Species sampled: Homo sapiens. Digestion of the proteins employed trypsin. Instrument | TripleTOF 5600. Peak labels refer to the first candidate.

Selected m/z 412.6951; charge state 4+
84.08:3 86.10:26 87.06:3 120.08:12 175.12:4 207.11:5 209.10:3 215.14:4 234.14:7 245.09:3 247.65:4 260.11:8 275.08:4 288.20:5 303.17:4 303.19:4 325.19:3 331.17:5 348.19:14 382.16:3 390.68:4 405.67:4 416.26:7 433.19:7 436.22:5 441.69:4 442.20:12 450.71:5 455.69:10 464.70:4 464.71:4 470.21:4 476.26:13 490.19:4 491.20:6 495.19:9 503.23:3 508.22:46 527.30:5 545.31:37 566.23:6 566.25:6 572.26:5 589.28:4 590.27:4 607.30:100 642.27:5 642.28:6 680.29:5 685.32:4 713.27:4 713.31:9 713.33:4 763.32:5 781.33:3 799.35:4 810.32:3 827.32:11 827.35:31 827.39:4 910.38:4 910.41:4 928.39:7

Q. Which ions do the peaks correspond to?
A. {"234.14": "y2", "348.19": "y3", "508.22": "y4", "607.30": "y5", "470.21": "b4", "642.27": "b6", "713.31": "b7", "827.35": "b8", "928.39": "b9", "464.70": "b9++", "491.20": "y4-NH3", "589.28": "y5-H2O", "590.27": "y5-NH3", "685.32": "y13-NH3++", "245.09": "b2-NH3", "810.32": "b8-NH3", "405.67": "b8-NH3++", "910.38": "b9-H2O", "455.69": "b9-H2O++", "642.28": "b12-NH3++", "799.35": "a8", "215.14": "internal-TI", "260.11": "internal-VC(+57.02)", "275.08": "internal-C(+57.02)N", "86.10": "imm(L/I)", "87.06": "imm(N)", "120.08": "imm(F)"}

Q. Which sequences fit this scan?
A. FNAHGDANTIVC(+57.02)NSK (prob. 0.99)

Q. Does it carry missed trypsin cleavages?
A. Zero missed sites.

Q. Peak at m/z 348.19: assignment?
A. Peak m/z 348.19 -> y3: the last 3 residues (NSK), charge 1+.

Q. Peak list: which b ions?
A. b4, b6, b7, b8 and b9.

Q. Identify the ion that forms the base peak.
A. m/z 607.30, ion y5, the last 5 residues (VCNSK), charge 1+.